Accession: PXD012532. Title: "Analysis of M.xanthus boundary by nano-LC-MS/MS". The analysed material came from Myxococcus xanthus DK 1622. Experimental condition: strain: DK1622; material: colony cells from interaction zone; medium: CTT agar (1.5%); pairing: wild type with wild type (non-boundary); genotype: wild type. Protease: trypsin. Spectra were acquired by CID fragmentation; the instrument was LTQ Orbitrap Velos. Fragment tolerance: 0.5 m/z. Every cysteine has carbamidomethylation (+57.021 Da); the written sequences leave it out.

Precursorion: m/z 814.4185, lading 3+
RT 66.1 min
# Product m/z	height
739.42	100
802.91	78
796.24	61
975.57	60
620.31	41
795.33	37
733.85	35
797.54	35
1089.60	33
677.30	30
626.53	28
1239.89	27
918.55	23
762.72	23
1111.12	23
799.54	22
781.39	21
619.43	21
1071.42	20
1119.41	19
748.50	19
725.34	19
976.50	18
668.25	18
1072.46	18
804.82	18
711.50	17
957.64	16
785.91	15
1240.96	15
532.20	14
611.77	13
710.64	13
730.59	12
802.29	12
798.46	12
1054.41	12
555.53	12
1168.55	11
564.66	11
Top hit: LINQDHNVSFALNGTPTSTGGLGK
Posterior probability: 90%
Mods: none
Precursor neutral mass: 2440.234 Da
Specificity: one end was not made by the enzyme
Order not fixed by the main ion series: N3-F10, A11-L12, T15-T17, S18-K24
Ion assignments: 619.43 y_7 | 918.55 y_10 | 975.57 y_11 | 1089.60 y_12 | 739.42 y_22^3+ | 1168.55 b_10 | 733.85 b_13^2+ | 762.72 b_14^2+ | 620.31 y_19^3+ or b_11^2+ | 976.50 y_11 iso1